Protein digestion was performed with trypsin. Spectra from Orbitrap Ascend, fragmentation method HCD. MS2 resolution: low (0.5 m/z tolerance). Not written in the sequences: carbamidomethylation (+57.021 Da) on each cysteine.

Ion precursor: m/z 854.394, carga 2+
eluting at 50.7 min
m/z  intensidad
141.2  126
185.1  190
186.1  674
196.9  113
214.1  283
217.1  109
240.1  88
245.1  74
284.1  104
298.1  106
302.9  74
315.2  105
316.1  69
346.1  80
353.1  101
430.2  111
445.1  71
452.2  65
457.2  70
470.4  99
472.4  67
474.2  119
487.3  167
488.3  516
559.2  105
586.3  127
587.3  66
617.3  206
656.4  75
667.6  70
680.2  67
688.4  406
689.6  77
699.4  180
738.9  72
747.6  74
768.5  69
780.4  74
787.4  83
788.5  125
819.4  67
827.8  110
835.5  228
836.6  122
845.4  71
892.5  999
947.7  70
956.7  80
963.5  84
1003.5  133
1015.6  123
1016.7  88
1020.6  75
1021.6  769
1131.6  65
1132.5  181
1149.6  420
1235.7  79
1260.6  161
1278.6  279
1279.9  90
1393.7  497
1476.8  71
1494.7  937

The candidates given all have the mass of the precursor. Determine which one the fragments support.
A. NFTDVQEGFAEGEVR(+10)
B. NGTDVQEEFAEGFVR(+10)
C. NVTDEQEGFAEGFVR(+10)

NVTDEQEGFAEGFVR(+10), listed as C.

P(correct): 99%
Peak labels: {"185.1": "y1", "284.1": "y2", "488.3": "y4", "617.3": "y5", "688.4": "y6", "835.5": "y7", "892.5": "y8", "1021.6": "y9", "1149.6": "y10", "1278.6": "y11", "1393.7": "y12", "1494.7": "y13", "214.1": "b2", "315.2": "b3", "430.2": "b4", "559.2": "b5", "1020.6": "b9", "470.4": "y4-H2O", "1131.6": "y10-H2O", "1132.5": "y10-NH3", "1476.8": "y13-H2O", "738.9": "y13-H2O 2+", "298.1": "b3-NH3", "186.1": "a2", "788.5": "y14-H2O 2+ or a7", "1003.5": "b9-NH3 or y9-H2O", "1260.6": "b12-NH3 or y11-H2O", "689.6": "y6 13C", "836.6": "y7 13C"}